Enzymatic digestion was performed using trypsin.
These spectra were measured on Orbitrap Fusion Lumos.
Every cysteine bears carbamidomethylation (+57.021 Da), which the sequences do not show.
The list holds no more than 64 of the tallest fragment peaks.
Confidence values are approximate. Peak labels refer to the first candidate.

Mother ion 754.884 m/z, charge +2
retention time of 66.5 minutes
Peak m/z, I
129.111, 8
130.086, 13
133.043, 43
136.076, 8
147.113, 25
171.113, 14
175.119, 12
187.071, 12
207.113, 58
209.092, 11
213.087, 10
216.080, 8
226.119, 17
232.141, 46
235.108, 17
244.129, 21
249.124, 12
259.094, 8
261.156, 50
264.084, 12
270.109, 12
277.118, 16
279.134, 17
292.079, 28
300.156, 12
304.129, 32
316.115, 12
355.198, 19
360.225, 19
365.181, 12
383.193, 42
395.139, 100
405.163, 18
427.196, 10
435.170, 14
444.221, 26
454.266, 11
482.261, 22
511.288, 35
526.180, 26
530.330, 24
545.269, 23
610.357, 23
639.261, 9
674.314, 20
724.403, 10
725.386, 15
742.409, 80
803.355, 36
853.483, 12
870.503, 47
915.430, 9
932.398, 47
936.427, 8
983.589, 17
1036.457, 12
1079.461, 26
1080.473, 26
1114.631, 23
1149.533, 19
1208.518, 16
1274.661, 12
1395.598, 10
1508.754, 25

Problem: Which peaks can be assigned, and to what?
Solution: 147.113 y1, 261.156 y2, 360.225 y3, 530.330 y5, 742.409 y7, 870.503 y8, 983.589 y9, 1114.631 y10, 1274.661 y11, 235.108 b2, 395.139 b3, 526.180 b4, 639.261 b5, 1036.457 b9, 1149.533 b10, 130.086 y1-NH3, 244.129 y2-NH3, 724.403 y7-H2O, 725.386 y7-NH3, 853.483 y8-NH3, 207.113 a2, 1508.754 prec, 213.087 PD internal, 264.084 CM-CO internal, 270.109 PDG internal, 292.079 CM internal, 383.193 PDGI internal, 405.163 CMI internal, 454.266 IKPD internal, 482.261 PDGIV internal, 133.043 imm(C(cam))

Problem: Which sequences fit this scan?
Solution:
- SFCMIKPDGIVNK (near certain)
Probably mixed in: LGEEFEEETPDGR (2+, m/z 754.33): 171.113 b2, 175.119 y1, 232.141 y2, 300.156 b3, 444.221 y4, 545.269 y5, 674.314 y6, 803.355 y7, 932.398 y8, 1079.461 y9